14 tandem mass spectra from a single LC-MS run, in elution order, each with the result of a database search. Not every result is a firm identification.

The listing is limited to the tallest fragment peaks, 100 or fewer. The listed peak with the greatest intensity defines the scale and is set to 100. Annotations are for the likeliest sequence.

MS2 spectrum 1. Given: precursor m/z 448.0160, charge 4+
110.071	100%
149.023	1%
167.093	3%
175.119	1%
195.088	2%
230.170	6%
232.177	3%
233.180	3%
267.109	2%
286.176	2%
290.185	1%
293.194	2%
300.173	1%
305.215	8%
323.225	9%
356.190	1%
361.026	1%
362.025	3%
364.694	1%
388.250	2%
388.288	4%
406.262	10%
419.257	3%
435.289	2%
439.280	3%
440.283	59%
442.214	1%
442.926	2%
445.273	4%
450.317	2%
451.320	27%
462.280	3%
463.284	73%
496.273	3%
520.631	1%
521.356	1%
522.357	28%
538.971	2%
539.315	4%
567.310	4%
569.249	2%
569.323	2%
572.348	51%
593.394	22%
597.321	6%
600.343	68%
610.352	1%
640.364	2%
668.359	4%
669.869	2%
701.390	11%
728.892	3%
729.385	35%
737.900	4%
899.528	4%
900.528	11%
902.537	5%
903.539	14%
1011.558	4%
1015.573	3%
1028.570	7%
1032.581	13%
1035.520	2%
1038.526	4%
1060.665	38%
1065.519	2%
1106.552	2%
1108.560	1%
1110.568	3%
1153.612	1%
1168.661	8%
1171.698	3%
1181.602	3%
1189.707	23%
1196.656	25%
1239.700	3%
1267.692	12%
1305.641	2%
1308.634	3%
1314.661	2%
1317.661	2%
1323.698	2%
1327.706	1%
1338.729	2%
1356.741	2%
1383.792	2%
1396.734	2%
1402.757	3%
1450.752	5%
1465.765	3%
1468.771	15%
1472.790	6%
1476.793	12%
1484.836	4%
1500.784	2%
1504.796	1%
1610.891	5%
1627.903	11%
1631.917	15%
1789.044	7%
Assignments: nothing assigned
Proposed peptide: no reliable match

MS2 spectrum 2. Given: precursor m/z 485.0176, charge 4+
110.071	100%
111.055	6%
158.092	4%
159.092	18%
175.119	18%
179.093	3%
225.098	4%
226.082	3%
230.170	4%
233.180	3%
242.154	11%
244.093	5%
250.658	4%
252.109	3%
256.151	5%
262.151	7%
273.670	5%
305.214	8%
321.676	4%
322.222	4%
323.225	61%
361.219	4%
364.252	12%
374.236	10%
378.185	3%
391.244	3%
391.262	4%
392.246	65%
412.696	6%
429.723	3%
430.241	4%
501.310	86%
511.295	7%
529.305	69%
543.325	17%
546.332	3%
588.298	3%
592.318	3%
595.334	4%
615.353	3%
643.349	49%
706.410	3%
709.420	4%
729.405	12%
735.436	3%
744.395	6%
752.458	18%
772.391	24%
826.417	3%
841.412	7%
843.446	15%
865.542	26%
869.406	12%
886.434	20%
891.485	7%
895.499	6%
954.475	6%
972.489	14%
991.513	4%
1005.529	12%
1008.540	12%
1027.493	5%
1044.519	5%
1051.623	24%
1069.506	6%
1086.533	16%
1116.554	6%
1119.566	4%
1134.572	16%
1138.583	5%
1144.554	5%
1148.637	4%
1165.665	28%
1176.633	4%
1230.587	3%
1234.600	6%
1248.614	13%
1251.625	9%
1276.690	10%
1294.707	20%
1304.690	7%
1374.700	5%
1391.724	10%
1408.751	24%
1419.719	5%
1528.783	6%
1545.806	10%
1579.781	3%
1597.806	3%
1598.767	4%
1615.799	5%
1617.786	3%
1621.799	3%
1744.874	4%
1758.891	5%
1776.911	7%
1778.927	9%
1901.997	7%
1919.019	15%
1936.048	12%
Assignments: nothing assigned
Proposed peptide: unidentified

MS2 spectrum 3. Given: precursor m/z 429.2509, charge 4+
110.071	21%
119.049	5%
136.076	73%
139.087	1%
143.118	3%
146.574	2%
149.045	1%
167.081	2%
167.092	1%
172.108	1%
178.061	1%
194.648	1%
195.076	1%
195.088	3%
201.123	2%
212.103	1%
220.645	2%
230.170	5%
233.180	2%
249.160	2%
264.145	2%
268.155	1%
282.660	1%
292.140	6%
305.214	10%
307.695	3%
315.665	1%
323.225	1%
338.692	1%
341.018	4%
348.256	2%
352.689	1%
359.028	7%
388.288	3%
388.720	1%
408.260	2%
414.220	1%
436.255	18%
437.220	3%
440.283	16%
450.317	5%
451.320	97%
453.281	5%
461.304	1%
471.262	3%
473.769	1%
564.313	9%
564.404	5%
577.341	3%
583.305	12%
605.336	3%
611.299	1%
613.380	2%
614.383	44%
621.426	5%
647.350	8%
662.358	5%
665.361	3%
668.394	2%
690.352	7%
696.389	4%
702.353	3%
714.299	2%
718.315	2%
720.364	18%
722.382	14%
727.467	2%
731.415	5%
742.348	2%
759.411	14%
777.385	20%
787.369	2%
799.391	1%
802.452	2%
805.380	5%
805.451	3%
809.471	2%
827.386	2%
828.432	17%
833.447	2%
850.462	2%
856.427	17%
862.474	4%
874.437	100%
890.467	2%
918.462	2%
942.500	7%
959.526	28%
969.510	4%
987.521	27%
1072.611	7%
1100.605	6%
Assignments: nothing assigned
Proposed peptide: none found

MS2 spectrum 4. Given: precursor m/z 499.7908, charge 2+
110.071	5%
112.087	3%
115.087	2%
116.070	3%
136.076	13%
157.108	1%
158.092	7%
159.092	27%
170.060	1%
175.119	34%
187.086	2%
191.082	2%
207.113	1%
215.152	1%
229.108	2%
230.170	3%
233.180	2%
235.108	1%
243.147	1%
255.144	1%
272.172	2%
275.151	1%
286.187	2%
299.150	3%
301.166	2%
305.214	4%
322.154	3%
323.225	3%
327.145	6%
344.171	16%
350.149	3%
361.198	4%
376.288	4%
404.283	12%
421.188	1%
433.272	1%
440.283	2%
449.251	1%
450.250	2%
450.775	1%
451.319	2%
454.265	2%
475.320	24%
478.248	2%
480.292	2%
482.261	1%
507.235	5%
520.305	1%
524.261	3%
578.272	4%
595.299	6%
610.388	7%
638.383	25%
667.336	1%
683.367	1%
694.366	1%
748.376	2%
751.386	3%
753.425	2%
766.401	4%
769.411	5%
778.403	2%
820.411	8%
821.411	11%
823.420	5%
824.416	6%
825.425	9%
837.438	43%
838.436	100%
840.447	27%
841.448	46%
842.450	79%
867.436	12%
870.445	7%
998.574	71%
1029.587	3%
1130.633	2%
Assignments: nothing assigned
Proposed peptide: not identified

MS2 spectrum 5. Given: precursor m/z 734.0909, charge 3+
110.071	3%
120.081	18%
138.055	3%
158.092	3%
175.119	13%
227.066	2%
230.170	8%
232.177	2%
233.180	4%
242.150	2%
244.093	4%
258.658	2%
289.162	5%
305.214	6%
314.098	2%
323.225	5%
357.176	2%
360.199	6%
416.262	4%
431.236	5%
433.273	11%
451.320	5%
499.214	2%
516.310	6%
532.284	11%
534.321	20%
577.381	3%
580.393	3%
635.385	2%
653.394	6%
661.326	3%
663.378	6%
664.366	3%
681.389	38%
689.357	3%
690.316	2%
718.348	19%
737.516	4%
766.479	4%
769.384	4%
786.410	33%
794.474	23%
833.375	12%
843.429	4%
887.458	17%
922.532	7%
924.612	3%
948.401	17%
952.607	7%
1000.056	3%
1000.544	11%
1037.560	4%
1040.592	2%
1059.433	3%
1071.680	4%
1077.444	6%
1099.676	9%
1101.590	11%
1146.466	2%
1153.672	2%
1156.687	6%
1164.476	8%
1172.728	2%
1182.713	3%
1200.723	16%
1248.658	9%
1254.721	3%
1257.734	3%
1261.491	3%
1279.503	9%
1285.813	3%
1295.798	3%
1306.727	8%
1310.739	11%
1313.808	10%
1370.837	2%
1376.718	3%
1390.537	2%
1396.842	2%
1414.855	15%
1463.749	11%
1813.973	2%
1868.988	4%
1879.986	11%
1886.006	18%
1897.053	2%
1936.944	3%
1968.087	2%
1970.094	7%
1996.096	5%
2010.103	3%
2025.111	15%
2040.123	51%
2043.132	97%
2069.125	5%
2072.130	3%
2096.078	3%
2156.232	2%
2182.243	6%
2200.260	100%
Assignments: nothing assigned
Proposed peptide: unassigned
Several fragments fit a peptide of similar m/z: (tmtpro)-QTFLQDSEDDGETAAGGR [z=3] - 175.119 is y1; 289.162 is y3; 360.199 is y4; 431.236 is y5; 532.284 is y6; 534.321 is b2; 661.326 is y7; 681.389 is b3; 718.348 is y8; 794.474 is b4; 833.375 is y9; 922.532 is b5; 948.401 is y10; 1037.560 is b6; 1077.444 is y11; 1164.476 is y12; 1279.503 is y13

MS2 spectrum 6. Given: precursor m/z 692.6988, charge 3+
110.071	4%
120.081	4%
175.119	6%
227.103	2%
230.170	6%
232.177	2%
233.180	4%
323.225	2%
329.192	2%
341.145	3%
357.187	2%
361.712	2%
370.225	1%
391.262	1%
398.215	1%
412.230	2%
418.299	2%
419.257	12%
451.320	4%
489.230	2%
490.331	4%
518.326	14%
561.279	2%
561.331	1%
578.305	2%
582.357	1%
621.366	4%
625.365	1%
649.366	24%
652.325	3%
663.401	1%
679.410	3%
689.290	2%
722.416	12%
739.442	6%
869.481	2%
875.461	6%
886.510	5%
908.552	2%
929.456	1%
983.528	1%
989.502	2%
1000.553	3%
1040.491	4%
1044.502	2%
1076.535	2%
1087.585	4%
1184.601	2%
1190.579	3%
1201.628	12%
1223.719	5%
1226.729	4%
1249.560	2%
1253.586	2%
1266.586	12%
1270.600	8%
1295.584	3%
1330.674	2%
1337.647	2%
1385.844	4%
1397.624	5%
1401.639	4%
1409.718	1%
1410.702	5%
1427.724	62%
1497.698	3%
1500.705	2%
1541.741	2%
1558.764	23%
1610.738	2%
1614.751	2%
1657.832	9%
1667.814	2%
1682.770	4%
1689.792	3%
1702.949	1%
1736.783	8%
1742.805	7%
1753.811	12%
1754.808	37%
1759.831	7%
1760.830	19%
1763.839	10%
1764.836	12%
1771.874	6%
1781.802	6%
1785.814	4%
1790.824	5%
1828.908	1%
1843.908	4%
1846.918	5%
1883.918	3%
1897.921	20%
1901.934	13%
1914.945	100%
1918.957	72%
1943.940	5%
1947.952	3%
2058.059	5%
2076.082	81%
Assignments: nothing assigned
Proposed peptide: no confident match

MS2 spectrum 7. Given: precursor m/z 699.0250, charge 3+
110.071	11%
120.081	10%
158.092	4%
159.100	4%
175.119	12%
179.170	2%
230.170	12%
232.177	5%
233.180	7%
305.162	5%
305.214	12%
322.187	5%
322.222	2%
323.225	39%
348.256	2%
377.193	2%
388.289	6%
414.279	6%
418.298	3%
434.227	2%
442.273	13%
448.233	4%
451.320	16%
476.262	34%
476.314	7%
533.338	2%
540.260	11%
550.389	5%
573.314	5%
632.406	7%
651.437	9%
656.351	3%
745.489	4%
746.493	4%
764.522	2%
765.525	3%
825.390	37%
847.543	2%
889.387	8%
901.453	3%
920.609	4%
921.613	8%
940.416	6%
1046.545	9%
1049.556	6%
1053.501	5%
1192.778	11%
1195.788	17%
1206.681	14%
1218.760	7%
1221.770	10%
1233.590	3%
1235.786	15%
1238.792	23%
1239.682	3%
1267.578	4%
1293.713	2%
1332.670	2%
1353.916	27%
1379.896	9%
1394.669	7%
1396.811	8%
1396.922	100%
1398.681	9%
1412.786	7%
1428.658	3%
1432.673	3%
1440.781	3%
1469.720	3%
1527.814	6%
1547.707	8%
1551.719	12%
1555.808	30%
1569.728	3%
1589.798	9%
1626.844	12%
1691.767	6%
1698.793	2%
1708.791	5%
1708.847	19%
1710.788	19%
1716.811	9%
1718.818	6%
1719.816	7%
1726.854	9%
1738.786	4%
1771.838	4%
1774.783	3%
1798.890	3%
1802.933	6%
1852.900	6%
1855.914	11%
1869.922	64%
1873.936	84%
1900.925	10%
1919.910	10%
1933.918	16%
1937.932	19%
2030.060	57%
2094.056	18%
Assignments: nothing assigned
Proposed peptide: unidentified

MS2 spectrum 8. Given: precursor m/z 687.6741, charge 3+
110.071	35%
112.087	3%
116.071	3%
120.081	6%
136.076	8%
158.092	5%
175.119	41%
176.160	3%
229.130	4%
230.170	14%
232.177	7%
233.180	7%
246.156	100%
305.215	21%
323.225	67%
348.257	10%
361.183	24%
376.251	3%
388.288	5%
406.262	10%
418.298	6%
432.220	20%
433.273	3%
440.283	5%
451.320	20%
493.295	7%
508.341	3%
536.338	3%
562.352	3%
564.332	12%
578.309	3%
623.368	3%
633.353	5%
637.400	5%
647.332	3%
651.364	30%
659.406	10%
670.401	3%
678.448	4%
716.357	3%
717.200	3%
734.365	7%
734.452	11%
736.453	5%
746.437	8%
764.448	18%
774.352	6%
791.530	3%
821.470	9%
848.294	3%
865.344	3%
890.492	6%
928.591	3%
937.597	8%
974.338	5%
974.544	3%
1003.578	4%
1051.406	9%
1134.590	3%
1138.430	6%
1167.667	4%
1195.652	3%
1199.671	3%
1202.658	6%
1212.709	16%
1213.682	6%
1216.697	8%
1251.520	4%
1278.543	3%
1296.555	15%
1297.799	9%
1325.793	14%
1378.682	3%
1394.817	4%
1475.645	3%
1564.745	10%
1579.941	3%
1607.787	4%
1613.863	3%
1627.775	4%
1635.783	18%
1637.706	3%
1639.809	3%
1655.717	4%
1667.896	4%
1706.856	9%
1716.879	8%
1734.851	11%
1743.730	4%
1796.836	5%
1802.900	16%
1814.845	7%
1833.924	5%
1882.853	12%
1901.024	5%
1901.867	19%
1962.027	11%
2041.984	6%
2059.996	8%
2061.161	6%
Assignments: nothing assigned
Proposed peptide: none found

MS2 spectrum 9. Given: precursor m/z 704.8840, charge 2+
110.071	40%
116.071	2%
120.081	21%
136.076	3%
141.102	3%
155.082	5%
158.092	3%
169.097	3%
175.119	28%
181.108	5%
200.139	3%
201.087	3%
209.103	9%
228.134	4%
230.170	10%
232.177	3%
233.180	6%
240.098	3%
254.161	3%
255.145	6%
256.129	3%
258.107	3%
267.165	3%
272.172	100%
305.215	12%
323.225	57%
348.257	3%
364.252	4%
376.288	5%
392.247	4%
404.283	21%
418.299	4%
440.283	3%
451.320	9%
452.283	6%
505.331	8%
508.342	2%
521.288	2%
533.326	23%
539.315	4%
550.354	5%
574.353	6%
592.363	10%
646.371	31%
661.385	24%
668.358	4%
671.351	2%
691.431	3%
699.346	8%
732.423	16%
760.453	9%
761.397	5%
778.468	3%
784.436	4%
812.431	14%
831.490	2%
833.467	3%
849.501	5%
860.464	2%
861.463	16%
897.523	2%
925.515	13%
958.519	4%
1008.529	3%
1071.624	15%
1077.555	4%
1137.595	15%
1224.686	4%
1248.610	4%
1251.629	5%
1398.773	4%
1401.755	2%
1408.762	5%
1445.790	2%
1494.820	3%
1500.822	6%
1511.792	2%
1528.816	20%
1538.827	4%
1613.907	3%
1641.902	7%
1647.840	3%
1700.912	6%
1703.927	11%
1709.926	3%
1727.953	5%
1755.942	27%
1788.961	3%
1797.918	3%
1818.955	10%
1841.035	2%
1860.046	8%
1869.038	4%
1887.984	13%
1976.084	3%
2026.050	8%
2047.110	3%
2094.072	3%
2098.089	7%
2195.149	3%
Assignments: 120.081 is F immonium; 158.092 is y1-NH3; 175.119 is y1; 254.161 is y2-H2O; 255.145 is y2-NH3; 272.172 is y2; 305.215 is cleaved tag; 452.283 is b1; 539.315 is b2; 671.351 is a3; 699.346 is b3; 784.436 is a4; 812.431 is b4; 897.523 is a5; 925.515 is b5; 1137.595 is b7; 1408.762 is precursor
Proposed peptide: (tmtpro)-FSC(cam)LLPDPR (0.90)
Mods: a TMTpro tag on the N-terminus and carbamidomethylation on C3; Explained intensity: 29%

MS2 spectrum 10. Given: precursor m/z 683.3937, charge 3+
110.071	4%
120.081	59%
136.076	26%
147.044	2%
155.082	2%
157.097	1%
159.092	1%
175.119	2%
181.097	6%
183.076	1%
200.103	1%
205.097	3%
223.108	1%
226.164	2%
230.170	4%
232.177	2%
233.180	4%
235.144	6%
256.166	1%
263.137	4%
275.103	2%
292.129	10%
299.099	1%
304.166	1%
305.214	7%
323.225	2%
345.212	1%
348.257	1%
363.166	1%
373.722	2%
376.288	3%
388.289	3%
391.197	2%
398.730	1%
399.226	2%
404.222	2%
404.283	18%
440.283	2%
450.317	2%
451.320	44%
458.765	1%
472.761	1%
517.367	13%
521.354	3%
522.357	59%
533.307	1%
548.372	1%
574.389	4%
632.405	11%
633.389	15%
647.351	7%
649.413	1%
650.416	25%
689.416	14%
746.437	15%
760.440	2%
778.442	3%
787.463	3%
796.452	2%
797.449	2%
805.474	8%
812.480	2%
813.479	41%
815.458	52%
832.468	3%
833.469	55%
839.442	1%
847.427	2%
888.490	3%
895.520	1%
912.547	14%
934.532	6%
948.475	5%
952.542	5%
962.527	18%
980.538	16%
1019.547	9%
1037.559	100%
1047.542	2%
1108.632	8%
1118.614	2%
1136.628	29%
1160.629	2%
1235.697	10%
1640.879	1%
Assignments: nothing assigned
Proposed peptide: no peptide assigned

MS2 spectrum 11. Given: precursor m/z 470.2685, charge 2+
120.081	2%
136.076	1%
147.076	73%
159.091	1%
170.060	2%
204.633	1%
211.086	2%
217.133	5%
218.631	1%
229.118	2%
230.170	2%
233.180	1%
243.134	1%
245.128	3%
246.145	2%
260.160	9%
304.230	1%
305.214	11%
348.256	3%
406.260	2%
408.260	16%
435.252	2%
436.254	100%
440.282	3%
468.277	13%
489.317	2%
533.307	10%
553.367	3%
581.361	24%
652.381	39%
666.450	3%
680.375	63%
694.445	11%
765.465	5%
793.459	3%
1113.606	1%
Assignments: nothing assigned
Proposed peptide: no peptide assigned

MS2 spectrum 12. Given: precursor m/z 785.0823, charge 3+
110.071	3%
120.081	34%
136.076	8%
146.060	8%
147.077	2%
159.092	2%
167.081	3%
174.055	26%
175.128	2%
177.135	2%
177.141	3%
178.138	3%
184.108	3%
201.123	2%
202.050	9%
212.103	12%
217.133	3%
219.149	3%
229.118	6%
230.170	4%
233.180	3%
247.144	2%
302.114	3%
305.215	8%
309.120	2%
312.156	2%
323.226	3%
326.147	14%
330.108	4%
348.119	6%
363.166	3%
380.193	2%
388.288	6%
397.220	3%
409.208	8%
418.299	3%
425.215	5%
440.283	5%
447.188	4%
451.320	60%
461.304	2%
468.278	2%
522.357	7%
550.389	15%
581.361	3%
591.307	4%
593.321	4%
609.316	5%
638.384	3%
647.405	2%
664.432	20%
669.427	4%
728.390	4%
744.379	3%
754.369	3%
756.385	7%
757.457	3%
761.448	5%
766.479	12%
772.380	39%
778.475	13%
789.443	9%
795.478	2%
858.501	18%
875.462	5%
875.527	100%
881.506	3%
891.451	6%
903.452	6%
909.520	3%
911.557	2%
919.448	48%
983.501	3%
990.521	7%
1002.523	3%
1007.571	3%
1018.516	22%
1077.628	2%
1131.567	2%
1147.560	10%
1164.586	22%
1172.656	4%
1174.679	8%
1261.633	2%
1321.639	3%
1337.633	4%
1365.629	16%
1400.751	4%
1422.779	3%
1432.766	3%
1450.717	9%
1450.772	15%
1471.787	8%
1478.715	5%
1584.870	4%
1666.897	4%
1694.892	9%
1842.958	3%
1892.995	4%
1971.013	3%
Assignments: nothing assigned
Proposed peptide: none found

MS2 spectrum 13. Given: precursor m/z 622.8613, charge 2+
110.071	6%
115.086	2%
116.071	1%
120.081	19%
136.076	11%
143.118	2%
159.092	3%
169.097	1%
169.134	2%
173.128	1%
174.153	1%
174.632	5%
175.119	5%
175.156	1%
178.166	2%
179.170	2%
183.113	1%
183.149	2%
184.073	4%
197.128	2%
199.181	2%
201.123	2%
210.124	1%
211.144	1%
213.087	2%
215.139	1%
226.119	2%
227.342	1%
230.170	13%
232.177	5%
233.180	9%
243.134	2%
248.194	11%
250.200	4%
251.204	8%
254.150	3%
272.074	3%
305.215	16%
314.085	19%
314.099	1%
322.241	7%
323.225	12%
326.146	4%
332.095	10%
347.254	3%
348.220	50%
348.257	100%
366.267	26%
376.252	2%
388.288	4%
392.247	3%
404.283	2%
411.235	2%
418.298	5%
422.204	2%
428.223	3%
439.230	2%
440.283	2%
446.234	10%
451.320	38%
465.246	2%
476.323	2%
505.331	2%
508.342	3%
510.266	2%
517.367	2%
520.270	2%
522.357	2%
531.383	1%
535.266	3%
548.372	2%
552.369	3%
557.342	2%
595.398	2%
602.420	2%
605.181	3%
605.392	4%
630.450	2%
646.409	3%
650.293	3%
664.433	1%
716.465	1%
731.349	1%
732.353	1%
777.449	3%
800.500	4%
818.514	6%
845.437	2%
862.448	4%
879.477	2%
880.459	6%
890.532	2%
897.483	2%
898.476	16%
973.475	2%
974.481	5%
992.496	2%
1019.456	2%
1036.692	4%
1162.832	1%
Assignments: nothing assigned
Proposed peptide: unknown

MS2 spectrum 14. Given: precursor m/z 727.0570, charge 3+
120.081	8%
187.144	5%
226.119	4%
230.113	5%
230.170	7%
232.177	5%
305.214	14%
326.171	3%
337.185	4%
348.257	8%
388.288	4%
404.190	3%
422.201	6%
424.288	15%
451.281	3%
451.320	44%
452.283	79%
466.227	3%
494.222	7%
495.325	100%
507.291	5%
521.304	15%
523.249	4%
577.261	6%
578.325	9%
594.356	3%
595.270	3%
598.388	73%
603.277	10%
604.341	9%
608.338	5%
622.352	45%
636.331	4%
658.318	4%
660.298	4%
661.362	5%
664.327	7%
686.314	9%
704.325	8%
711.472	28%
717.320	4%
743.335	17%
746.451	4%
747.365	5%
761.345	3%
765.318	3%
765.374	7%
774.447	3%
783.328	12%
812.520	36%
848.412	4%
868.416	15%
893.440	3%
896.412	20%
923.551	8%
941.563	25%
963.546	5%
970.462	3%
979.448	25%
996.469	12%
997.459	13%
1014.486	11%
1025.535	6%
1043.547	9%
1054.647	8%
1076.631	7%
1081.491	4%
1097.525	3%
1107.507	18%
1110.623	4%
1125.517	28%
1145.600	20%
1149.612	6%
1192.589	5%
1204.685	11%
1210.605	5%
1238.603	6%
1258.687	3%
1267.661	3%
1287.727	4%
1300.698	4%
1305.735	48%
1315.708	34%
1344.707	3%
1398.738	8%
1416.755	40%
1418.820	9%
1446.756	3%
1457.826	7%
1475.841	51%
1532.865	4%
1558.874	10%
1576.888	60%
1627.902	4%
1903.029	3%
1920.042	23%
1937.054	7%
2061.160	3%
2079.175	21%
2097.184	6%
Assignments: nothing assigned
Proposed peptide: none found

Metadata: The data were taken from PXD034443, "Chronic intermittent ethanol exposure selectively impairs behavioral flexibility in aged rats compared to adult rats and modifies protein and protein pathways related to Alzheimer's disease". Biological source: Rattus norvegicus. The sample: material: hippocampus; time: aged (70 weeks old at start); tmt mix: ethanol gavage and water gavage rats; fraction: 12. Proteins were digested with trypsin. Acquisition was done on Q Exactive HF.